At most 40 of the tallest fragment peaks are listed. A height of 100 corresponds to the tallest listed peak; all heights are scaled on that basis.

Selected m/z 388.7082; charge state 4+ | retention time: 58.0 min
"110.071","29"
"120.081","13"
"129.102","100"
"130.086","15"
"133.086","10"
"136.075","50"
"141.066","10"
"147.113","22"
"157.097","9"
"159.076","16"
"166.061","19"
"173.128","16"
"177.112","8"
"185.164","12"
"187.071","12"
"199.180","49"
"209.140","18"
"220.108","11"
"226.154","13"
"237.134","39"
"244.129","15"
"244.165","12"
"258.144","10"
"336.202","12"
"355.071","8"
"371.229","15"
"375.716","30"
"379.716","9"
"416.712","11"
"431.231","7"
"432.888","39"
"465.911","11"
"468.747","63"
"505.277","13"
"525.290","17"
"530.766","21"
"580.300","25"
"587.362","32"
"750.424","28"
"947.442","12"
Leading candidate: GVVHVIDVDRGEEK (prob. 99%)
PTMs: none | Share of listed intensity explained: 40% | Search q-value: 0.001 | From protein: Aquaporin-4 (AQP4, P55087) | Location: 297-310 | Taxon: Homo sapiens | Observed mass: 1550.804 Da | Termini: one end was not made by the enzyme | Order not shown by the fragments: G1-V2, V8-E13
Assignments:
"110.071","29" (Imm-H)
"120.081","13" (unknown)
"129.102","100" (a2)
"130.086","15" (y1-NH3)
"133.086","10" (unknown)
"136.075","50" (unknown)
"141.066","10" (unknown)
"147.113","22" (y1)
"157.097","9" (b2)
"159.076","16" (unknown)
"166.061","19" (unknown)
"173.128","16" (unknown)
"177.112","8" (unknown)
"185.164","12" (unknown)
"187.071","12" (unknown)
"199.180","49" (unknown)
"209.140","18" (unknown)
"220.108","11" (unknown)
"226.154","13" (unknown)
"237.134","39" (unknown)
"244.129","15" (unknown)
"244.165","12" (unknown)
"258.144","10" (y2-H2O)
"336.202","12" (int. VVH)
"355.071","8" (unknown)
"371.229","15" (unknown)
"375.716","30" (unknown)
"379.716","9" (unknown)
"416.712","11" (y7++)
"431.231","7" (unknown)
"432.888","39" (y11+++)
"465.911","11" (y12+++)
"468.747","63" (unknown)
"505.277","13" (unknown)
"525.290","17" (unknown)
"530.766","21" (y9++)
"580.300","25" (y10++)
"587.362","32" (b6-H2O)
"750.424","28" (unknown)
"947.442","12" (y8)

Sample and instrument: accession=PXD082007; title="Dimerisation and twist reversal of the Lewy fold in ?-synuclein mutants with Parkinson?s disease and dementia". The material is from Homo sapiens. Sample conditions: material: brain; extract: sarkosyl-insoluble fraction; method: label-free LC-MS/MS, Q Exactive Plus. Proteins were proteolysed with trypsin. Dissociation method: HCD.